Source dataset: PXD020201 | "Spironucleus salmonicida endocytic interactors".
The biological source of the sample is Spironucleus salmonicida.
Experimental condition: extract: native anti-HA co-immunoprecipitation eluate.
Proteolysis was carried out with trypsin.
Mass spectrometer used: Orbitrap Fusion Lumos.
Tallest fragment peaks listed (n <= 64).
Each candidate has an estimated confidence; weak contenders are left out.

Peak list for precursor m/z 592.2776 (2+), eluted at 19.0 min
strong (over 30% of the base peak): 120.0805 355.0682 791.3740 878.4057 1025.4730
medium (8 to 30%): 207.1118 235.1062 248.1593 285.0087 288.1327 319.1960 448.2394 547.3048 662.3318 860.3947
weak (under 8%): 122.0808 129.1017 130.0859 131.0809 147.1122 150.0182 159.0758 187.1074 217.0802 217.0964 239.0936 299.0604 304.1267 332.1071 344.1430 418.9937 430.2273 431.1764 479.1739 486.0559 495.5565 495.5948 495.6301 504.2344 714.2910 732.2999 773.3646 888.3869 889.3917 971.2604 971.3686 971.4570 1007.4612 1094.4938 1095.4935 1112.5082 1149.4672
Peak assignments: 147.11 -> y1, 248.16 -> y2, 319.20 -> y3, 448.24 -> y4, 547.30 -> y5, 662.33 -> y6, 791.37 -> y7, 878.41 -> y8, 1025.47 -> y9, 1112.51 -> y10, 159.08 -> b2, 129.10 -> y1-H2O, 130.09 -> y1-NH3, 430.23 -> y4-H2O, 773.36 -> y7-H2O, 860.39 -> y8-H2O, 1007.46 -> y9-H2O, 504.23 -> y9-H2O(2+), 1094.49 -> y10-H2O, 288.13 -> b3-H2O, 131.08 -> a2, 207.11 -> int. SF-CO, 217.08 -> int. SE, 217.10 -> int. SF-H2O, 235.11 -> int. SF, 332.11 -> int. SED, 344.14 -> int. EDV, 431.18 -> int. SEDV, 479.17 -> int. FSED, 120.08 -> imm F, 1095.49 -> y10-H2O isotope
Assignment: ASFSEDVEATK (confidence 99%)
Modifications: none; Calculated mass: 1182.5404 Da; Error: +0.2 ppm; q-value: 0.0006; Protein match: glutamine--tRNA ligase (SS50377_18464, V6LCI5); Location: 599-609; Organism: Spironucleus salmonicida; Observed mass: 1182.541 Da